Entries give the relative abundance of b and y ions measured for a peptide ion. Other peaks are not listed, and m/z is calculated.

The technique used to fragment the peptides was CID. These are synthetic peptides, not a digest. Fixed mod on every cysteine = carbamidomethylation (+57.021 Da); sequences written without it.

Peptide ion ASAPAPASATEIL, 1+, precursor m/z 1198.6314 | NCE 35
398.203 1 b5
495.256 3 b6
546.313 1 y5
566.293 6 b7
633.345 1 y6
653.325 4 b8
704.383 1 y7
724.362 8 b9
801.435 50 y8
825.410 6 b10
872.472 1 y9
954.453 27 b11
969.525 59 y10
1040.562 36 y11
1067.537 100 b12
1127.594 2 y12

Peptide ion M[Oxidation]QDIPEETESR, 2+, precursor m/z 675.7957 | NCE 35
262.151 1 y2
276.101 6 b2
311.146 1 y5 2+
391.128 22 b3
391.194 22 y3
424.193 1 y7 2+
480.735 1 y8 2+
492.241 4 y4
504.212 35 b4
538.249 1 y9 2+
601.265 1 b5
602.278 1 y10 2+
621.284 3 y5
730.308 1 b6
750.326 1 y6
847.379 100 y7
859.350 1 b7
960.398 8 b8
960.463 8 y8
1075.490 10 y9
1089.440 1 b9
1176.473 1 b10
1203.549 1 y10

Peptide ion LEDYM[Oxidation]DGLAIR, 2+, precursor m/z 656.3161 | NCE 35
243.134 20 b2
265.176 1 y5 2+
288.203 17 y2
358.161 17 b3
359.240 48 y3
396.208 2 y7 2+
472.324 7 y4
477.739 5 y8 2+
521.224 6 b4
529.346 31 y5
535.253 16 y9 2+
599.774 8 y10 2+
644.373 36 y6
668.260 6 b5
783.287 14 b6
791.408 38 y7
840.308 3 b7
953.392 21 b8
954.471 37 y8
1024.429 11 b9
1069.498 100 y9
1137.513 17 b10
1198.541 4 y10

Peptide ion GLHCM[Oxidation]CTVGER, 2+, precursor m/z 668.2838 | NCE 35
281.153 1 y5 2+
304.162 1 y2
308.123 10 b5 2+
308.172 10 b3
361.169 11 y6 2+
361.183 11 y3
388.138 1 b6 2+
460.251 4 y4
468.202 5 b4
514.702 3 y8 2+
516.707 1 b9 2+
561.299 8 y5
581.228 2 b10 2+
583.231 100 y9 2+
615.238 5 b5
639.773 7 y10 2+
721.330 7 y6
775.268 2 b6
868.365 13 y7
876.316 2 b7
975.385 7 b8
1028.396 33 y8
1032.406 1 b9
1161.449 5 b10
1165.455 2 y9

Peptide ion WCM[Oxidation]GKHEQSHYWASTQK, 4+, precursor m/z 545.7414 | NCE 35
147.113 1 y1
188.613 1 y3 2+
232.129 1 y4 2+
272.781 1 b6 3+
275.171 1 y2
340.138 2 b5 2+
347.117 4 b2
358.481 1 b8 3+
360.687 3 y6 2+
376.219 2 y3
412.532 3 y10 3+
433.178 7 b10 3+
442.219 20 y7 2+
455.546 2 y11 3+
463.251 14 y4
473.189 7 b7 2+
487.533 12 b11 3+
494.153 3 b3
501.232 17 y12 3+
510.749 6 y8 2+
534.288 100 y5
537.218 68 b8 2+
549.559 1 b12 3+
551.174 1 b4
554.265 1 y9 2+
562.938 2 y14 3+
573.238 8 b13 3+
580.734 2 b9 2+
602.249 3 b14 3+
611.949 23 y15 3+
618.294 11 y10 2+
649.264 36 b10 2+
665.293 14 y16 3+
678.618 20 b16 3+
679.269 9 b5
682.815 4 y11 2+
720.367 25 y6
730.795 12 b11 2+
751.345 5 y12 2+
815.392 2 y13 2+
816.328 2 b6
823.835 1 b12 2+
843.903 1 y14 2+
859.354 3 b13 2+
883.431 3 y7
902.870 2 b14 2+
917.420 1 y15 2+
945.371 2 b7
1020.490 1 y8
1073.429 1 b8
1107.522 1 y9
1160.461 1 b9
1235.580 1 y10

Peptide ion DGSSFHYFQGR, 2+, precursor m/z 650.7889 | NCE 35
232.140 4 y2
260.088 1 b3
316.127 1 b6 2+
347.120 1 b4
360.199 6 y3
404.198 14 y6 2+
471.193 1 b8 2+
477.733 8 y7 2+
494.188 2 b5
507.267 30 y4
521.249 14 y8 2+
535.222 1 b9 2+
563.733 1 b10 2+
564.765 12 y9 2+
593.275 100 y10 2+
631.247 17 b6
670.331 47 y5
794.310 14 b7
807.390 45 y6
941.379 6 b8
954.458 10 y7
1041.490 4 y8
1069.437 6 b9
1126.459 2 b10
1128.522 1 y9

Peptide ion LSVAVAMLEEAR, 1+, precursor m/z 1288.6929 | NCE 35
371.229 2 b4
375.199 27 y3
470.297 11 b5
504.241 9 y4
541.334 100 b6
617.325 23 y5
672.375 10 b7
748.366 36 y6
785.459 20 b8
819.403 43 y7
914.502 19 b9
918.471 34 y8
989.508 49 y9
1043.544 17 b10
1088.577 55 y10
1114.581 16 b11
1175.609 28 y11

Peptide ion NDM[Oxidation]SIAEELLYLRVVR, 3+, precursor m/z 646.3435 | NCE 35
187.132 1 y3 2+
230.077 3 b2
265.182 1 y4 2+
274.187 1 y2
321.724 1 y5 2+
373.256 1 y3
377.113 4 b3
403.256 6 y6 2+
459.798 3 y7 2+
464.145 2 b4
516.340 4 y8 2+
529.357 1 y4
577.229 2 b5
580.861 10 y9 2+
642.441 1 y5
645.382 1 y10 2+
680.901 100 y11 2+
737.443 28 y12 2+
777.308 1 b7
780.959 68 y13 2+
782.887 2 b13 2+
805.504 1 y6
832.422 1 b14 2+
854.477 49 y14 2+
906.351 1 b8
911.990 7 y15 2+
1019.435 1 b9
1031.672 1 y8
1132.519 1 b10
1295.582 1 b11
1360.795 1 y11

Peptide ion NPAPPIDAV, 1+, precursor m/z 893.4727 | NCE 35
283.140 1 b3
304.150 1 y3
380.193 1 b4
417.234 1 y4
477.246 1 b5
514.287 3 y5
590.330 2 b6
611.340 100 y6
682.377 13 y7
705.357 6 b7
776.394 6 b8
779.430 5 y8

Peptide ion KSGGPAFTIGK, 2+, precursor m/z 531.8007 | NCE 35
204.134 14 y2
216.134 3 b2
273.156 1 b3
283.171 1 y5 2+
317.218 5 y3
323.171 1 b7 2+
330.177 1 b4
367.216 1 y7 2+
373.695 1 b8 2+
418.266 10 y4
424.237 1 y9 2+
427.230 1 b5
430.237 1 b9 2+
498.267 2 b6
565.334 5 y5
636.372 1 y6
645.336 7 b7
733.424 9 y7
746.383 7 b8
790.446 5 y8
847.467 29 y9
859.467 21 b9
916.489 19 b10
934.499 100 y10

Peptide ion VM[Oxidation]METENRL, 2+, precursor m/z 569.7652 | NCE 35
247.111 30 b2
266.148 1 y4 2+
288.203 3 y2
316.672 1 y5 2+
378.152 9 b3
381.193 1 y6 2+
402.246 13 y3
446.713 2 y7 2+
504.218 59 b8 2+
507.194 14 b4
520.231 27 y8 2+
531.289 12 y4
608.242 3 b5
632.336 33 y5
737.284 3 b6
761.379 29 y6
851.327 1 b7
892.419 100 y7
1007.428 1 b8
1039.455 2 y8